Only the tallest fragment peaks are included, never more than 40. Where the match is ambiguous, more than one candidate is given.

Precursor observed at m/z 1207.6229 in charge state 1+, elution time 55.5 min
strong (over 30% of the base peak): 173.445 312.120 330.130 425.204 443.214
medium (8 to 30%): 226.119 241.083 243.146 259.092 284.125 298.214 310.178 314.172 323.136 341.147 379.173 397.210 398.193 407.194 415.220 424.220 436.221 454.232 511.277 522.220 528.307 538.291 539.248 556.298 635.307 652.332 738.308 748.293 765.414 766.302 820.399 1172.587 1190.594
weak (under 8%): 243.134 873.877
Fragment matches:
m/z 310.18: y2 +KY
m/z 424.22: y3 +N
m/z 539.25: y4 +D
m/z 652.33: y5 +L
m/z 765.41: y6 +I
m/z 259.09: b2 +EE
m/z 330.13: b3 +A
m/z 443.21: b4 +L
m/z 556.30: b5 +I
m/z 635.31: y5-NH3
m/z 538.29: b5-H2O
m/z 415.22: a4
m/z 528.31: a5
m/z 1190.59: p-NH3
m/z 243.15: int NK
m/z 298.21: int ALI
m/z 314.17: int EAL
Peptide: EEALILDNKY
Conf.: confident, 99%
Formula: C54H86N12O19 | Theoretical neutral mass: 1206.6132 Da | Intensity explained: 52% | Cleavages seen: 7 of 9 | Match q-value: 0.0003 | Species: Homo sapiens

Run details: Taxonomy: Homo sapiens. Data were acquired on peptides that had not been treated with a protease. Tandem mass spectra were obtained on Orbitrap Fusion.